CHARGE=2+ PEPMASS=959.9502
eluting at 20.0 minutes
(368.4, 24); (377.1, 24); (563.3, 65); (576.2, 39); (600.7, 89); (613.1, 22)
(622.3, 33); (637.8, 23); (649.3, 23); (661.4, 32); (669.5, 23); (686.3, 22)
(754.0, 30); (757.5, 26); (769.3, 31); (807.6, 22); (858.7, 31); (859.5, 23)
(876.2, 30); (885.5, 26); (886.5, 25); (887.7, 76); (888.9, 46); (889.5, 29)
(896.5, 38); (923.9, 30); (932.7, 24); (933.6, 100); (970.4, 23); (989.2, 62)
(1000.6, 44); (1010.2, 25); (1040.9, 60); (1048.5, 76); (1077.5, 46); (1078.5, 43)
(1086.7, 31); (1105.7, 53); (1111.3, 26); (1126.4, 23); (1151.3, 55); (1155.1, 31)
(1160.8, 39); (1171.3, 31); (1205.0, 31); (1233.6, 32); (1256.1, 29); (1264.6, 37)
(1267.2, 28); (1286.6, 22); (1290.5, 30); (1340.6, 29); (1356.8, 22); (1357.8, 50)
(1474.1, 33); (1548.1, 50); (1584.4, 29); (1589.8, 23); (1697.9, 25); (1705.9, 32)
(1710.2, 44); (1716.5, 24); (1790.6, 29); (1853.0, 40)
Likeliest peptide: KC[Carbamidomethyl]HTC[Carbamidomethyl]QNGGTVILMDGK (fairly high)
Mass error: -0.0 ppm
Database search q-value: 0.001
Species: Homo sapiens
Observed mass: 1917.886 Da
Order not shown by the fragments: C2-G8, T10-V11, L13-D15, G16-K17
Peak identities: 563.3 is y5 | 622.3 is b11^2 | 757.5 is y7-18 | 858.7 is b15^2 | 876.2 is y8 | 933.6 is y9 | 1126.4 is b10-18 | 1356.8 is b12 | 1697.9 is b15-18 | 1790.6 is y16

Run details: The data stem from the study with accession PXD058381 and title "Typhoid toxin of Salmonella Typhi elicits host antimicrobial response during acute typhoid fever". Sample species: Homo sapiens. Plasma immunodepleted of 14 abundant proteins (MARS-14), acetone precipitated, S-Trap trypsin digestion; nanoLC (125 min gradient, C18) on Orbitrap Elite, label-free quantification with MaxQuant. Recorded for this sample: material: blood plasma, immunodepleted of 14 abundant proteins. The enzyme used for digestion was trypsin. Mass spectrometer: LTQ Orbitrap Elite. Fragmentation method: CID. Low-resolution MS/MS; allow 0.5 m/z on fragment masses.